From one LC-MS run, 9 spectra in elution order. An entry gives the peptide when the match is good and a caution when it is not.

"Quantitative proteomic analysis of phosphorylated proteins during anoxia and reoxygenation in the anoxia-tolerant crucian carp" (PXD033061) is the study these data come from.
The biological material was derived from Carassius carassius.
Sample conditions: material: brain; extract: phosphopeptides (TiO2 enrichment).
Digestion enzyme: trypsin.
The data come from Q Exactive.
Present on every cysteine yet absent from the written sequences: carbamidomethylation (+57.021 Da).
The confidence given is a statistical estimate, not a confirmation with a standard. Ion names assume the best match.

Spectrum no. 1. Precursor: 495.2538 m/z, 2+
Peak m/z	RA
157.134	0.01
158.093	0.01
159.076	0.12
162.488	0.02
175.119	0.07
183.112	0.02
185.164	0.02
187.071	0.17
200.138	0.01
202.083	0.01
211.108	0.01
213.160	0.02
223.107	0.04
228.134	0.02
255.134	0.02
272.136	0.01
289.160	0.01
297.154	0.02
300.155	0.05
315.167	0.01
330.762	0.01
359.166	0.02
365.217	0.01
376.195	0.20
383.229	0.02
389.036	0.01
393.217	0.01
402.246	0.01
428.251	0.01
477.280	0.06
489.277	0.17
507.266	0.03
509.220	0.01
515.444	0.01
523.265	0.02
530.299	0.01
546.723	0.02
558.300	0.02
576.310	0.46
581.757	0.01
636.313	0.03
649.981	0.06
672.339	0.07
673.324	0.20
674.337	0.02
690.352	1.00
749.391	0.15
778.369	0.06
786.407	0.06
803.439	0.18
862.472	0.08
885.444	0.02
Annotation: 175.119 (y1 +R), 289.160 (y2 +N), 376.195 (y3 +S), 489.277 (y4 +L), 576.310 (y5 +S), 690.352 (y6 +N), 803.439 (y7 +L), 187.071 (b2 +DA), 300.155 (b3 +L), 158.093 (y1-NH3), 272.136 (y2-NH3), 359.166 (y3-NH3), 558.300 (y5-H2O), 672.339 (y6-H2O), 673.324 (y6-NH3), 786.407 (y7-NH3), 393.217 (y7-H2O++), 159.076 (a2), 200.138 (int(LN-CO)), 202.083 (int(NS)), 228.134 (int(LN)), 297.154 (int(LNS-H2O)), 315.167 (int(LNS)), 428.251 (int(LNSL))
Interpretation: DALNSLSNR, probability 99%
Modifications: none

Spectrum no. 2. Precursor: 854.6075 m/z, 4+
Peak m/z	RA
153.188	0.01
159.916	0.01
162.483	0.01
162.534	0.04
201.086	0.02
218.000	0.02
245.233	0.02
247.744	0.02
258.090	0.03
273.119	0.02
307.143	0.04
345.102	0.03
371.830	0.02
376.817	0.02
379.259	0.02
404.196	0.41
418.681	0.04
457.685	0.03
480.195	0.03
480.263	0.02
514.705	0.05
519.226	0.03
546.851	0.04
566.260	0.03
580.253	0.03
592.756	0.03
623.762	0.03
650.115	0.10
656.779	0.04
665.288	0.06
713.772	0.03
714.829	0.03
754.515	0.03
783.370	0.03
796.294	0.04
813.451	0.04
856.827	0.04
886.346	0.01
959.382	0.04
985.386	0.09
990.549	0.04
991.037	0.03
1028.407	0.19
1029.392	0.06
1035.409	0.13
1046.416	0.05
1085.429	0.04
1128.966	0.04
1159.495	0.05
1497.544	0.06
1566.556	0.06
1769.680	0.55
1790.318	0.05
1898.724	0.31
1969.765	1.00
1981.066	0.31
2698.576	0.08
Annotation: 307.143 (y2 +CK), 404.196 (y3 +P), 519.226 (y4 +D), 713.772 (y11++), 856.827 (y14++ +SQA), 1769.680 (y15 +G), 1898.724 (y16 +E), 1969.765 (y17 +A), 985.386 (y17++), 1128.966 (y20++ +STV), 959.382 (b8), 480.195 (b8++), 1046.416 (b9 +S), 1159.495 (b10 +L), 580.253 (b10++), 1028.407 (b9-H2O), 1029.392 (b9-NH3), 514.705 (b9-H2O++), 665.288 (b12-H2O++), 201.086 (int(AE)), 258.090 (int(PC)), 273.119 (int(GSQ))
Interpretation: SEQHTDNFSLSTVAEGSQANDCTCKEDPCK, probability 90%
Modifications: only the fixed ones

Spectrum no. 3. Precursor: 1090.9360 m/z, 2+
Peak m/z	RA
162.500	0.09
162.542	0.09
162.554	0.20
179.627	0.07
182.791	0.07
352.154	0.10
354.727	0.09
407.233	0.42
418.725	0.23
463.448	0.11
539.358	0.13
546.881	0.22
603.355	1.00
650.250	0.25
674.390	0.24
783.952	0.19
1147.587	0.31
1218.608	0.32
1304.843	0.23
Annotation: 407.233 (y3 +LM[Oxidation]K), 603.355 (y5 +PV), 674.390 (y6 +A), 1147.587 (y11), 1218.608 (y12 +A), 539.358 (y5-CH4SO)
Interpretation: SYS[Phospho]EEDGDAGSSQNAPVLM[Oxidation]K, probability 40% / S[Phospho]YSEEDGDAGSSQNAPVLM[Oxidation]K, probability 35% / SY[Phospho]SEEDGDAGSSQNAPVLM[Oxidation]K, probability 10%
Same sequence; the site is what is uncertain.

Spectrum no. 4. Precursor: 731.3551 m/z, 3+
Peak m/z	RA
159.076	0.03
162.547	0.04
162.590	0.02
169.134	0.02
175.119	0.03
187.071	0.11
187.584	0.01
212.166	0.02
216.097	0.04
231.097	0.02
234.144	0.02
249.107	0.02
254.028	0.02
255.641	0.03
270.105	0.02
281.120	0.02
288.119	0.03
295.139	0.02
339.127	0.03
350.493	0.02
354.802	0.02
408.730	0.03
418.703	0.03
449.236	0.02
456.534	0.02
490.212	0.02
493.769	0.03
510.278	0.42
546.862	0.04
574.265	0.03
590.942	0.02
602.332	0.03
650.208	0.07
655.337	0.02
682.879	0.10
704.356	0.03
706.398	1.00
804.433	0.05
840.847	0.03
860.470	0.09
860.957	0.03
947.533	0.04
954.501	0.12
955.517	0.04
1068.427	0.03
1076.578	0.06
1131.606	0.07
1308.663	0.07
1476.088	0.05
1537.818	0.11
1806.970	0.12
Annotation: 175.119 (y1 +R), 510.278 (y4 +PHT), 255.641 (y4++), 706.398 (y6 +PV), 947.533 (y8 +LQ), 1076.578 (y9 +E), 1537.818 (y13), 187.071 (b2 +GE), 288.119 (b3 +T), 408.730 (y7-H2O++), 860.470 (y15-H3PO4++), 1806.970 (y16-H3PO4), 954.501 (y17-H3PO4++), 270.105 (b3-H2O), 574.265 (b11-H3PO4++), 159.076 (a2), 231.097 (int(ET))
Interpretation: GETSLS[Phospho]PQHVELQPVPHTR, probability 95%
Modifications: phosphorylation on S6

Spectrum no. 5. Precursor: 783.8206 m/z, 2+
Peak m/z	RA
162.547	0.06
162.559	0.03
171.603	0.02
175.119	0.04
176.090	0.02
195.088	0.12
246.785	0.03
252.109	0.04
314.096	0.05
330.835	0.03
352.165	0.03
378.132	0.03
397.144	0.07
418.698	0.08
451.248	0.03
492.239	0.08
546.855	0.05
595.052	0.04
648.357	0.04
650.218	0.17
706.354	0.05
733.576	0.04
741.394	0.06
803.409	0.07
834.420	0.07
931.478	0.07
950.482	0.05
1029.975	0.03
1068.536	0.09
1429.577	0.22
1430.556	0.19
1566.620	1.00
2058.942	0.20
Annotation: 175.119 (y1 +R), 492.239 (y3 +WM), 1429.577 (y12), 195.088 (b2 +HG), 397.144 (b4 +SD), 1566.620 (p)
Interpretation: HGSDFEDTADWMR, probability 90%
Modifications: none

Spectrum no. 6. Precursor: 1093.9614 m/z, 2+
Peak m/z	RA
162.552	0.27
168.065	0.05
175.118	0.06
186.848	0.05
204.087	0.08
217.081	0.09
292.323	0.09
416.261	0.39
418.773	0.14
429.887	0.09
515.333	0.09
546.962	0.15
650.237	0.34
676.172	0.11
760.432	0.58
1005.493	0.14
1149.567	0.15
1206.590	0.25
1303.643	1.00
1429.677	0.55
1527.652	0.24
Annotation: 175.118 (y1 +R), 416.261 (y3 +QL), 515.333 (y4 +V), 760.432 (y7 +GST), 1149.567 (y11), 1206.590 (y12 +G), 1303.643 (y13 +P), 1527.652 (y15 +GS[Phospho]), 1429.677 (y15-H3PO4), 217.081 (int(SE))
Interpretation: EWSEQGS[Phospho]PGGSNMGSTVQLR, probability 90%
Modifications: phosphorylation on S7

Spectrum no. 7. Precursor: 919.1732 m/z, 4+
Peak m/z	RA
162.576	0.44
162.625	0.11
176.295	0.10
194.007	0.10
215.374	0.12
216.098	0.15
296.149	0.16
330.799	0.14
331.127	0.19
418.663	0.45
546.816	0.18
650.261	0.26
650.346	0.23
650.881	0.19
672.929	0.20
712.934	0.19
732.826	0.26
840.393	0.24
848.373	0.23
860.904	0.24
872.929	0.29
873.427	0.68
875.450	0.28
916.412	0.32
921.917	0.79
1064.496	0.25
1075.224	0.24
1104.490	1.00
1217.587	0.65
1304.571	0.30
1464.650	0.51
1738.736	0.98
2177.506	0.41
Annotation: 875.450 (y8), 1464.650 (y13), 732.826 (y13++), 840.393 (y15++ +SK), 921.917 (y16++ +Y), 1104.490 (b11), 1217.587 (b12 +I), 916.412 (b18++), 872.929 (y16-H3PO4++), 331.127 (int(SQD))
Interpretation: LSSVSSHDSGFISQDANVYSKPPS[Phospho]PMPSDITSQK, probability 60%

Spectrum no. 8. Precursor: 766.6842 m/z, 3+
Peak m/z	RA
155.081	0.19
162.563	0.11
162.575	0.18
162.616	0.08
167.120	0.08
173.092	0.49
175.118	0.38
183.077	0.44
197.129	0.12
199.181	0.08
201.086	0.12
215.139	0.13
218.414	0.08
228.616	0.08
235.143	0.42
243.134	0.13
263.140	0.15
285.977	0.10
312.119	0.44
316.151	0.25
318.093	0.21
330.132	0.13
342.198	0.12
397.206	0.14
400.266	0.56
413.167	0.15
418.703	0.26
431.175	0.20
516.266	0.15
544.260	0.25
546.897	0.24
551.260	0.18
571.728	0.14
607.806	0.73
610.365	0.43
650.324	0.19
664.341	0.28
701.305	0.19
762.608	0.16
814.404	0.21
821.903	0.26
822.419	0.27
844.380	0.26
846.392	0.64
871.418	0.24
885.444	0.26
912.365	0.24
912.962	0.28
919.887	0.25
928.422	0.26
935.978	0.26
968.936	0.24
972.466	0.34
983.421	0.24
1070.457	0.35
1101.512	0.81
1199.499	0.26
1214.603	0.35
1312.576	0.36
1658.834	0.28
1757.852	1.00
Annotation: 175.118 (y1 +R), 400.266 (y3 +PK), 912.365 (y7), 983.421 (y8 +A), 1070.457 (y9 +S), 1199.499 (y10 +E), 1312.576 (y11 +I), 928.422 (y16++), 201.086 (b2 +EA), 330.132 (b3 +E), 235.143 (y4-H3PO4++), 814.404 (y7-H3PO4), 885.444 (y8-H3PO4), 972.466 (y9-H3PO4), 1101.512 (y10-H3PO4), 551.260 (y10-H3PO4++), 1214.603 (y11-H3PO4), 607.806 (y11-H3PO4++), 664.341 (y12-H3PO4++), 821.903 (y15-H3PO4++), 1757.852 (y16-H3PO4), 935.978 (y17-H3PO4++), 183.077 (b2-H2O), 312.119 (b3-H2O), 173.092 (a2), 215.139 (int(EL-CO)), 243.134 (int(EL)), 316.151 (int(LDS)), 318.093 (int(DSD)), 431.175 (int(LDSD))
Interpretation: EAELDSDLLIESASEES[Phospho]PKR, probability 90% / EAELDSDLLIESAS[Phospho]EESPKR, probability 5%
Same sequence; the site is what is uncertain.
Modifications: phosphorylation on S17

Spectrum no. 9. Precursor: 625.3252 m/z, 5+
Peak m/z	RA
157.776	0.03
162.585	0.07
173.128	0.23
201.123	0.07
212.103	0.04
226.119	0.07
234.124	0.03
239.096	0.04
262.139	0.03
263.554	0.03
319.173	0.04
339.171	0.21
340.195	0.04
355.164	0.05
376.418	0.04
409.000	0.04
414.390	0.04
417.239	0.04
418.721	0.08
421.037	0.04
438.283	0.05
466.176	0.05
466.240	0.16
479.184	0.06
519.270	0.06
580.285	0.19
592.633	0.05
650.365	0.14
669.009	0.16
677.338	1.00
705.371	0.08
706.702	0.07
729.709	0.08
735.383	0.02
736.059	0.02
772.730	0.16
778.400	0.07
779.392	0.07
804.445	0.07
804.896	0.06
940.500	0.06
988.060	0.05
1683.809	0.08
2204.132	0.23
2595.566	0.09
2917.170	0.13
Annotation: 319.173 (y3 +SGR), 466.240 (y4 +F), 580.285 (y5 +N), 677.338 (y6 +P), 339.171 (y6++), 669.009 (b17+++), 706.702 (b18+++ +L), 778.400 (b20+++ +SQ), 226.119 (b2-H2O), 355.164 (b3-H2O), 804.896 (b14-H2O++), 173.128 (int(LS-CO)), 201.123 (int(LS)), 212.103 (int(PN)), 340.195 (int(NKP))
Interpretation: DKEGNKPLDKPEQFLHQLSQIPNFSGR, probability 90%
Modifications: none